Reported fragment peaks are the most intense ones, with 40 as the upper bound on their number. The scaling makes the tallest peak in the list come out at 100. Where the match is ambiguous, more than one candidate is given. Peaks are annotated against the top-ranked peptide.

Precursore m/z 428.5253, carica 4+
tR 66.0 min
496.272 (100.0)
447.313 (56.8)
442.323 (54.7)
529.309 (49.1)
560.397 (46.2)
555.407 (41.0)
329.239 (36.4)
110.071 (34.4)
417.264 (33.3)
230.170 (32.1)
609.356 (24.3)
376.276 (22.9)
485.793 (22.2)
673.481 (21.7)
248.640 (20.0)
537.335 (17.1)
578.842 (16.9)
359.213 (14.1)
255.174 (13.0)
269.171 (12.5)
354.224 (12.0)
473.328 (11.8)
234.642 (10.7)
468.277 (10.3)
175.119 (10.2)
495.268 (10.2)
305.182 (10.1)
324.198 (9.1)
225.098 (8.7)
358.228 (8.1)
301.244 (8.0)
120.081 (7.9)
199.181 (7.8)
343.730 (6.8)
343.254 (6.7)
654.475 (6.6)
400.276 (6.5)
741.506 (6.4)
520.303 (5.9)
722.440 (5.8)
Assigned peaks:
110.071,imm(H)
120.081,imm(F)
225.098,internal-SH
230.170,tag ion
301.244,a1
324.198,y6 3+
329.239,b1
343.730,y4 2+
376.276,y1
417.264,y5 2+
442.323,b2
473.328,y2
485.793,y6 2+
520.303,y7-H2O 2+
529.309,y7 2+
555.407,b3
578.842,y8 2+
654.475,b4
741.506,b5
Sequence: [TMT6plex]-VILVSHFGRPK[TMT6plex] (99%)
Monoisotopic mass: 1710.0710 Da

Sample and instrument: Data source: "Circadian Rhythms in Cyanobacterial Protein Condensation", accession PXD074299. Sampled organism(s): Synechococcus elongatus PCC 7942 = FACHB-805. The sample: strain: PCC 7942; time: dusk; extract: insoluble pellet fraction. Proteolysis was carried out with trypsin. Instrument: Orbitrap Fusion Lumos (fragmentation by HCD).